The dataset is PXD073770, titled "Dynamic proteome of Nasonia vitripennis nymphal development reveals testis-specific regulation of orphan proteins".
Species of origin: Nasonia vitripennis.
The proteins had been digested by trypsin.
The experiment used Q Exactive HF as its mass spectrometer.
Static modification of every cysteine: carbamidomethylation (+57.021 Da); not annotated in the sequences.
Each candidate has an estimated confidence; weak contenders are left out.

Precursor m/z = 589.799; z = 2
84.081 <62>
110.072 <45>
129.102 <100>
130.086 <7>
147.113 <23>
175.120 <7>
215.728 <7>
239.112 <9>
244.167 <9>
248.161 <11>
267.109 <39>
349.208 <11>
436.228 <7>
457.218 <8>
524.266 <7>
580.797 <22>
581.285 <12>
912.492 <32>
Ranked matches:
#1 HEGHQLQTTK (prob. 90%)
Monoisotopic mass: 1177.5840 Da | Explained intensity: 93% | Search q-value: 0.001 | Order not fixed by the main ion series: H1-E2, G3-Q7
Fragment ions: 84.081 -> K-NH3 immonium, 110.072 -> H immonium, 129.102 -> y1-H2O, 130.086 -> y1-NH3, 147.113 -> y1, 239.112 -> a2, 248.161 -> y2, 267.109 -> b2, 349.208 -> y3, 436.228 -> GHQL internal, 457.218 -> b8-H2O++, 580.797 -> prec-H2O++, 581.285 -> prec-NH3++, 912.492 -> y8